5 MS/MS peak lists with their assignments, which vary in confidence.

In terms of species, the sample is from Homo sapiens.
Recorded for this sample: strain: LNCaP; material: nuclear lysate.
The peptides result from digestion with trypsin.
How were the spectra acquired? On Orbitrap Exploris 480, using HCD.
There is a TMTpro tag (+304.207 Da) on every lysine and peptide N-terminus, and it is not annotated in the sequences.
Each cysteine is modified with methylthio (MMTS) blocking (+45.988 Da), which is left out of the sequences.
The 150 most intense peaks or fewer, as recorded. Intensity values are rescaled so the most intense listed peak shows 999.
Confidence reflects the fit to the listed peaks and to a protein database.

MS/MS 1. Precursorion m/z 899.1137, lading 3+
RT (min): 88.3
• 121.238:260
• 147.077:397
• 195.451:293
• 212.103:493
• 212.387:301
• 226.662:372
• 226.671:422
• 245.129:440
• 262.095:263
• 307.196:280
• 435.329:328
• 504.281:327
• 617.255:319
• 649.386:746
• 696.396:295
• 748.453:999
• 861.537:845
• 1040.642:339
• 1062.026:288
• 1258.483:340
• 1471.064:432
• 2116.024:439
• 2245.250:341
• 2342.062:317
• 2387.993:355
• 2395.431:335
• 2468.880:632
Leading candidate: GTSVVLICPQDGM(+15.99)EAIPNPFIQ
Estimated confidence: 60%
Labelled peaks:
| m/z | ion |
|---|---|
| 147.077 | y1 |
| 504.281 | y4 |
| 649.386 | b4 |
| 748.453 | b5 |
| 861.537 | b6 |

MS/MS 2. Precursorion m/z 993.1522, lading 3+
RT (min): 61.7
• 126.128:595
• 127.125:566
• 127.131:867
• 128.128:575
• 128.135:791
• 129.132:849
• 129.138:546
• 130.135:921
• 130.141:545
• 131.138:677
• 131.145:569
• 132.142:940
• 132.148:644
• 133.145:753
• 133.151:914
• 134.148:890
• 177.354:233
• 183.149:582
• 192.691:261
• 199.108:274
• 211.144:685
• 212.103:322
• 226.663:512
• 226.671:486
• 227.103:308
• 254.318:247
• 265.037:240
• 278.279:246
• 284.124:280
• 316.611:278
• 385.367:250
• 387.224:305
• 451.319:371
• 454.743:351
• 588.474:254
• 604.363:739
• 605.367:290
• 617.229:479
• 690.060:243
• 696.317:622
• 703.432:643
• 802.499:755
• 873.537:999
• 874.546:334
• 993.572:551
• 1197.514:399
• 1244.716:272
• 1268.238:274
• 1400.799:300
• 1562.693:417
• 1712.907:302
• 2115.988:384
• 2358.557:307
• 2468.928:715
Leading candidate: GLEVVAPEGTSAPGGGPGTLDDSATICR
Estimated confidence: 90%
Bond coverage: 7 of 27; Protein: Transcription intermediary factor 1-beta (TRIM28, Q13263)
Labelled peaks:
| m/z | ion |
|---|---|
| 696.317 | y6 |
| 1197.514 | y11 |
| 1562.693 | y16 |
| 604.363 | b3 |
| 703.432 | b4 |
| 802.499 | b5 |
| 873.537 | b6 |
| 212.103 | internal PGG |
| 284.124 | internal PEG |
| 126.128 | reporter |
| 127.125 | reporter |
| 127.131 | reporter |
| 128.128 | reporter |
| 128.135 | reporter |
| 129.132 | reporter |
| 129.138 | reporter |
| 130.135 | reporter |
| 130.141 | reporter |
| 131.138 | reporter |
| 131.145 | reporter |
| 132.142 | reporter |
| 132.148 | reporter |
| 133.145 | reporter |
| 133.151 | reporter |
| 134.148 | reporter |
| 605.367 | b3+i |
| 874.546 | b6+i |

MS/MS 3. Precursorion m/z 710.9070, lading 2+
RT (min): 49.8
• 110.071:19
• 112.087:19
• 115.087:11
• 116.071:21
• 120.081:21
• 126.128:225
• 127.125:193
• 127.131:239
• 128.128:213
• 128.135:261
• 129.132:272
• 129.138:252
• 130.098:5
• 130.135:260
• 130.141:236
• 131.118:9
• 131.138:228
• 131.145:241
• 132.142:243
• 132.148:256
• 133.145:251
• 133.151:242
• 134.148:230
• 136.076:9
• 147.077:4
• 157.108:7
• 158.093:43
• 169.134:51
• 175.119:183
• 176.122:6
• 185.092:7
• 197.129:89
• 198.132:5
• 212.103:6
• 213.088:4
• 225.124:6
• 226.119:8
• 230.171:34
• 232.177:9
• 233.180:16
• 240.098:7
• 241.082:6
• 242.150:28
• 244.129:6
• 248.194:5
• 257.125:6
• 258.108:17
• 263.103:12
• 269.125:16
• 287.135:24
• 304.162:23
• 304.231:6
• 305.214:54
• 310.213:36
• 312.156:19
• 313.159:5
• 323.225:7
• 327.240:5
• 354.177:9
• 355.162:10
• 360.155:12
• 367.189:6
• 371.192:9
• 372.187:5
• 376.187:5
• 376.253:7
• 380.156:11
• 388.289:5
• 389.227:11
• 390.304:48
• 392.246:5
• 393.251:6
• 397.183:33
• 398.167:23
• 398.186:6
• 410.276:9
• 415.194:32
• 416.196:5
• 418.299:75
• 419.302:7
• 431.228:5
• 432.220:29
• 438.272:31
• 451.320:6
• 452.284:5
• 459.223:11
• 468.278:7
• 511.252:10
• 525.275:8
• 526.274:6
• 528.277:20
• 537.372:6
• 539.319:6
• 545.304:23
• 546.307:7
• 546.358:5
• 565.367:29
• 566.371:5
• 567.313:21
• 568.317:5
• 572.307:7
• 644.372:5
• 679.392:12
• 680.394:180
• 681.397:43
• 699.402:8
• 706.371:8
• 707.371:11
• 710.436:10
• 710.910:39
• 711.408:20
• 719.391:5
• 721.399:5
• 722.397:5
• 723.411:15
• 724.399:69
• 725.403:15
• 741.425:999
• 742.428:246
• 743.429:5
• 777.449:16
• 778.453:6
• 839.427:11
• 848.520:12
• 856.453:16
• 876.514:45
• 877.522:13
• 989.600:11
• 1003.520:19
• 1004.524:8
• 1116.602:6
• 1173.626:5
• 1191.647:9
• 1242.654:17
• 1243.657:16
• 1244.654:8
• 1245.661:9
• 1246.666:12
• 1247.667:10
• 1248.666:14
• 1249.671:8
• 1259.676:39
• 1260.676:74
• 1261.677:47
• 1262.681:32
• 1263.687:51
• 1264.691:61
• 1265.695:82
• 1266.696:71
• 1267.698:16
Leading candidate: LFDPVIQER
Estimated confidence: 99%
Bond coverage: 8 of 8; Protein: Creatine kinase U-type, mitochondrial (CKMT1A, P12532)
Labelled peaks:
| m/z | ion |
|---|---|
| 175.119 | y1 |
| 304.162 | y2 |
| 432.220 | y3 |
| 545.304 | y4 |
| 644.372 | y5 |
| 741.425 | y6 |
| 856.453 | y7 |
| 1003.520 | y8 |
| 418.299 | b1 |
| 565.367 | b2 |
| 680.394 | b3 |
| 777.449 | b4 |
| 876.514 | b5 |
| 989.600 | b6 |
| 157.108 | y1-18 |
| 158.093 | y1-17 |
| 287.135 | y2-17 |
| 415.194 | y3-17 |
| 528.277 | y4-17 |
| 723.411 | y6-18 |
| 724.399 | y6-17 |
| 839.427 | y7-17 |
| 390.304 | a1 |
| 537.372 | a2 |
| 848.520 | a5 |
| 710.910 | precursor^2 |
| 169.134 | internal PV-28 |
| 185.092 | internal DP-28 |
| 197.129 | internal PV |
| 213.088 | internal DP |
| 240.098 | internal QE-18 |
| 242.150 | internal IQ |
| 258.108 | internal QE |
| 263.103 | internal FD |
| 310.213 | internal PVI |
| 312.156 | internal DPV |
| 360.155 | internal FDP |
| 371.192 | internal IQE |
| 438.272 | internal PVIQ |
| 459.223 | internal FDPV |
| 567.313 | internal PVIQE |
| 112.087 | imm R-17 |
| 120.081 | imm F |
| 305.214 | whole tag |
| 126.128 | reporter |
| 127.125 | reporter |
| 127.131 | reporter |
| 128.128 | reporter |
| 128.135 | reporter |
| 129.132 | reporter |
| 129.138 | reporter |
| 130.135 | reporter |
| 130.141 | reporter |
| 131.138 | reporter |
| 131.145 | reporter |
| 132.142 | reporter |
| 132.148 | reporter |
| 133.145 | reporter |
| 133.151 | reporter |
| 134.148 | reporter |
| 176.122 | y1+i |
| 198.132 | internal PV+i |
| 313.159 | internal DPV+i |
| 416.196 | y3-17+i |
| 419.302 | b1+i |
| 546.307 | y4+i |
| 566.371 | b2+i |
| 568.317 | internal PVIQE+i |
| 681.397 | b3+i |
| 711.408 | precursor^2+i |
| 725.403 | y6-17+i |
| 742.428 | y6+i |
| 743.429 | y6+2i |
| 778.453 | b4+i |
| 877.522 | b5+i |
| 1004.524 | y8+i |

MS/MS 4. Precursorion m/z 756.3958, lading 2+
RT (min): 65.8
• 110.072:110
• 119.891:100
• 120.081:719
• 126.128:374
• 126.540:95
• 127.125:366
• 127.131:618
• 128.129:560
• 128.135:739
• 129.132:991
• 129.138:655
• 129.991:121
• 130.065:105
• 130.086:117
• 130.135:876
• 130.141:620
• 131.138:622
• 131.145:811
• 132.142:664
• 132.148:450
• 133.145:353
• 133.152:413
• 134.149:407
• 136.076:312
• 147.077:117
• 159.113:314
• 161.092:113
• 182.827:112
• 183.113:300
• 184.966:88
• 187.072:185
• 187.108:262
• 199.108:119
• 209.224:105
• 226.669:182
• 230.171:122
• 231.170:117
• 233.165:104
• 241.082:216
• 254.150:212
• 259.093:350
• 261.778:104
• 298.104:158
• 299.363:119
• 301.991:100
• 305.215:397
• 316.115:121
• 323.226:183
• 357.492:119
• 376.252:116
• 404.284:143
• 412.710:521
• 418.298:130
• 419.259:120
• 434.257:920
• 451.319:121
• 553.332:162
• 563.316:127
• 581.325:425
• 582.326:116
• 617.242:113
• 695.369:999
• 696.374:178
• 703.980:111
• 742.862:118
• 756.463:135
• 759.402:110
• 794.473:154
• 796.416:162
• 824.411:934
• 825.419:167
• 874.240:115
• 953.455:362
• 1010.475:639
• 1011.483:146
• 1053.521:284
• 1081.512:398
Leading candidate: EFNEEGALSVL
Estimated confidence: 99%
Bond coverage: 8 of 10; Protein: Heterogeneous nuclear ribonucleoprotein R (HNRNPR, O43390)
Labelled peaks:
| m/z | ion |
|---|---|
| 231.170 | y2 |
| 434.257 | b1 |
| 581.325 | b2 |
| 695.369 | b3 |
| 824.411 | b4 |
| 953.455 | b5 |
| 1010.475 | b6 |
| 1081.512 | b7 |
| 563.316 | b2-18 |
| 553.332 | a2 |
| 796.416 | a4 |
| 1053.521 | a7 |
| 159.113 | internal SV-28 |
| 187.072 | internal EG |
| 187.108 | internal SV |
| 241.082 | internal EE-18 |
| 259.093 | internal EE |
| 298.104 | internal EEG-18 |
| 316.115 | internal EEG |
| 120.081 | imm F |
| 305.215 | whole tag |
| 126.128 | reporter |
| 127.125 | reporter |
| 127.131 | reporter |
| 128.129 | reporter |
| 128.135 | reporter |
| 129.132 | reporter |
| 129.138 | reporter |
| 130.135 | reporter |
| 130.141 | reporter |
| 131.138 | reporter |
| 131.145 | reporter |
| 132.142 | reporter |
| 132.148 | reporter |
| 133.145 | reporter |
| 133.152 | reporter |
| 134.149 | reporter |
| 582.326 | b2+i |
| 696.374 | b3+i |
| 825.419 | b4+i |
| 1011.483 | b6+i |

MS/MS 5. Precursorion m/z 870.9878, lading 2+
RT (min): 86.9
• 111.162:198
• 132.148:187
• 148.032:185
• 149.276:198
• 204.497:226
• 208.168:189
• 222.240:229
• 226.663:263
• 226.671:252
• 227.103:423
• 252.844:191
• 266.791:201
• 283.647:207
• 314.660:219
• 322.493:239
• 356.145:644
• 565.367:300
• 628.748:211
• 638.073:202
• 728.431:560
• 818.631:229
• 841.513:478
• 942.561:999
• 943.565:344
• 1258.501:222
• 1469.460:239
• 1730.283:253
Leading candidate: FIYITPEELAAVA
Estimated confidence: 70%
Labelled peaks:
| m/z | ion |
|---|---|
| 565.367 | b2 |
| 728.431 | b3 |
| 841.513 | b4 |
| 942.561 | b5 |
| 356.145 | internal PEE |
| 132.148 | reporter |
| 943.565 | b5+i |